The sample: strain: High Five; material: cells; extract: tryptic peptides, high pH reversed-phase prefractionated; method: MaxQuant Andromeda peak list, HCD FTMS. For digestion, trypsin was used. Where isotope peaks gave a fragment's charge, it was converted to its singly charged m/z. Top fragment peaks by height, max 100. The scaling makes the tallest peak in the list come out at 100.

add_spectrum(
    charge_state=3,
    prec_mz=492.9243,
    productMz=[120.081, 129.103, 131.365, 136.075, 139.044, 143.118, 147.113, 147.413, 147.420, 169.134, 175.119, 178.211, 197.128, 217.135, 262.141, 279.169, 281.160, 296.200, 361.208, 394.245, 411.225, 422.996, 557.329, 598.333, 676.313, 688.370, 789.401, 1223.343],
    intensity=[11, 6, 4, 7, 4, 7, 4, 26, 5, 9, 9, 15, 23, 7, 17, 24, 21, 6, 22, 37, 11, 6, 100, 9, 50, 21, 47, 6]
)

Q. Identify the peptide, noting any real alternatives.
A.
#1 KMDGPFIMPVVDK (confident, 99%)

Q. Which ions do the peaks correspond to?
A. 120.081 is imm F, 129.103 is y1-H2O, 147.113 is y1, 169.134 is PV-CO internal, 197.128 is PV internal, 262.141 is y2, 279.169 is y5++, 296.200 is PVV internal, 361.208 is y3, 411.225 is PVVD internal, 557.329 is y5, 676.313 is b6, 688.370 is y6, 789.401 is b7